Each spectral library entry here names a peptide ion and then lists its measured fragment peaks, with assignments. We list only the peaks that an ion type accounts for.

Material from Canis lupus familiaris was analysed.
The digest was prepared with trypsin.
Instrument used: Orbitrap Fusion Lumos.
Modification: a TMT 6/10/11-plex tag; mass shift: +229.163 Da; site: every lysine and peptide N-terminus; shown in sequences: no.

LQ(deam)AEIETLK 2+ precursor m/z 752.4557
230.170 (int. 100) [cleaved tag]
315.259 (int. 16) [a1]
343.254 (int. 30) [b1]
376.276 (int. 54) [y1]
472.297 (int. 45) [b2]
489.360 (int. 22) [y2]
543.335 (int. 16) [b3]
590.408 (int. 30) [y3]
672.378 (int. 66) [b4]
719.451 (int. 16) [y4]
785.461 (int. 25) [b5]
832.536 (int. 12) [y5]
914.505 (int. 40) [b6]
1015.553 (int. 23) [b7]
1032.612 (int. 16) [y7]
1110.627 (int. 13) [b8-H2O]
1161.660 (int. 21) [y8]
Assignment confidence: 0.99

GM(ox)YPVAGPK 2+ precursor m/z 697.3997
230.170 (int. 100) [cleaved tag]
287.192 (int. 11) [b1]
370.229 (int. 40) [b2-CH4SO]
376.276 (int. 20) [y1]
434.227 (int. 23) [b2]
473.329 (int. 44) [y2]
530.350 (int. 81) [y3]
533.293 (int. 60) [b3-CH4SO]
569.296 (int. 22) [a3]
597.293 (int. 17) [b3]
601.388 (int. 56) [y4]
729.417 (int. 32) [b5-CH4SO]
797.509 (int. 79) [y6]
800.451 (int. 22) [b6-CH4SO]
857.476 (int. 19) [b7-CH4SO]
864.445 (int. 12) [b6]
960.574 (int. 19) [y7]
Assignment confidence: 0.99

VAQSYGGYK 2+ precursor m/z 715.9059
230.170 (int. 100) [cleaved tag]
301.244 (int. 42) [a1]
329.239 (int. 39) [b1]
376.276 (int. 29) [y1]
400.276 (int. 23) [b2]
500.341 (int. 8) [a3]
528.336 (int. 20) [b3]
539.338 (int. 8) [y2]
596.362 (int. 9) [y3]
615.368 (int. 21) [b4]
653.383 (int. 30) [y4]
706.905 (int. 6) [prec-H2O^2]
750.432 (int. 7) [a5]
778.427 (int. 10) [b5]
816.447 (int. 27) [y5]
835.455 (int. 7) [b6]
892.475 (int. 17) [b7]
903.482 (int. 37) [y6]
1013.533 (int. 7) [y7-H2O]
1031.531 (int. 10) [y7]
1102.577 (int. 64) [y8]
Assignment confidence: 0.99

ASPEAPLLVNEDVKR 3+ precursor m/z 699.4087
175.118 (int. 34) [y1]
183.149 (int. 13) [internal PL-CO]
211.143 (int. 17) [internal PL]
227.102 (int. 19) [internal PE]
230.170 (int. 82) [cleaved tag]
273.212 (int. 30) [a1]
298.139 (int. 17) [internal PEA]
301.207 (int. 53) [b1]
314.134 (int. 12) [internal SPE]
324.228 (int. 13) [internal PLL]
360.244 (int. 19) [a2]
388.239 (int. 59) [b2]
515.351 (int. 9) [y2-NH3]
586.341 (int. 11) [a4]
614.335 (int. 71) [b4]
614.422 (int. 11) [y3-NH3]
631.445 (int. 79) [y3]
657.376 (int. 20) [a5]
685.372 (int. 100) [b5]
746.473 (int. 38) [y4]
782.424 (int. 40) [b6]
867.516 (int. 9) [a7]
895.509 (int. 57) [b7]
898.511 (int. 15) [y14^2]
989.560 (int. 49) [y6]
1008.596 (int. 19) [b8]
1071.602 (int. 10) [y7-NH3]
1088.627 (int. 41) [y7]
1201.711 (int. 23) [y8]
1411.849 (int. 76) [y10]
1482.888 (int. 37) [y11]
1708.980 (int. 36) [y13]
Assignment confidence: 0.99